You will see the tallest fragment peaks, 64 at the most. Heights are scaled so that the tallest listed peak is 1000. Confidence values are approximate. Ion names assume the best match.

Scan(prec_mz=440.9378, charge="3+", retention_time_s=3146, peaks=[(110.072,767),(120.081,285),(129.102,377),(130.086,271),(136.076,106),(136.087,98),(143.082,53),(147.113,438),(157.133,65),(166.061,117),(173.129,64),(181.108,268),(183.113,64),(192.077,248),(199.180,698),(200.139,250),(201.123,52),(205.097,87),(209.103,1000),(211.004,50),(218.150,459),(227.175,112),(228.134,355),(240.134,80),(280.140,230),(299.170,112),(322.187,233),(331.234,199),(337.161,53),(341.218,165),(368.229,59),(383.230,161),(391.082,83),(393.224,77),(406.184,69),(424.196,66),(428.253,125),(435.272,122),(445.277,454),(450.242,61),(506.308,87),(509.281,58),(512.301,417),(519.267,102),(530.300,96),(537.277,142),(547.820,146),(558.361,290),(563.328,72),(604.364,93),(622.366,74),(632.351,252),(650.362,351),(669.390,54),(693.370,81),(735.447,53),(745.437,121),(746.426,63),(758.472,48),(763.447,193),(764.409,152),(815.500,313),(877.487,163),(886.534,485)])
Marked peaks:
  110.072 H immonium
  129.102 y1-18
  130.086 y1-17
  147.113 y1
  181.108 int(AH-28)
  199.180 a2
  200.139 y2-18
  201.123 y2-17
  209.103 int(AH)
  218.150 y2
  227.175 b2
  228.134 int(IN)
  280.140 int(AHA)
  299.170 int(NLA)
  322.187 int(IAH)
  331.234 y3
  337.161 int(AHAG)
  341.218 int(LIN)
  393.224 int(IAHA)
  428.253 y4-17
  435.272 b4
  445.277 y4
  506.308 b5
  512.301 y10^2+
  547.820 y11^2+
  558.361 y5
  563.328 b6
  604.364 y12^2+
  622.366 a7
  632.351 b7-18
  650.362 b7
  735.447 a8
  745.437 b8-18
  758.472 y7
  763.447 b8
  815.500 y8
  886.534 y9
ID: LIAHAGSLINLAK [near certain, 99%]
Chemical formula: C60H105N17O16
Bonds covered: 12 of 12
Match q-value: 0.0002

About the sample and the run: The analysed material came from Drosophila melanogaster. The proteins were cleaved with trypsin. Mass spectrometer Q Exactive, fragmentation HCD.